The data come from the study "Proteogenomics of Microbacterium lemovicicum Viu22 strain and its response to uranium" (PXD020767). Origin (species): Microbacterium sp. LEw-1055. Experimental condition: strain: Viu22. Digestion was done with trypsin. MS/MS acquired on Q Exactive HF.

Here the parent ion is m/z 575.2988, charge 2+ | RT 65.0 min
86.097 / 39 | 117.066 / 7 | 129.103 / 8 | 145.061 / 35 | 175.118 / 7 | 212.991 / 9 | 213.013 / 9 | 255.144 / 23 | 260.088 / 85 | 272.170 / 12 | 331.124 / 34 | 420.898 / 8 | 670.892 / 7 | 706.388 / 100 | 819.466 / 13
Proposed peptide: SGDAISFVTPR
Conf.: very strong, 99%
Other contenders: none
Calculated monoisotopic mass: 1148.5826 Da
Mass error: +0.4 ppm
Explained intensity: 89%
Bond coverage: 6 of 10
Observed mass: 1148.583 Da
Residues whose order the peaks leave open: S1-G2, S6-T9
Labelled peaks: 86.097: imm. L/I, 117.066: a2, 145.061: b2, 175.118: y1, 255.144: y2-NH3, 260.088: b3, 272.170: y2, 331.124: b4, 706.388: y6, 819.466: y7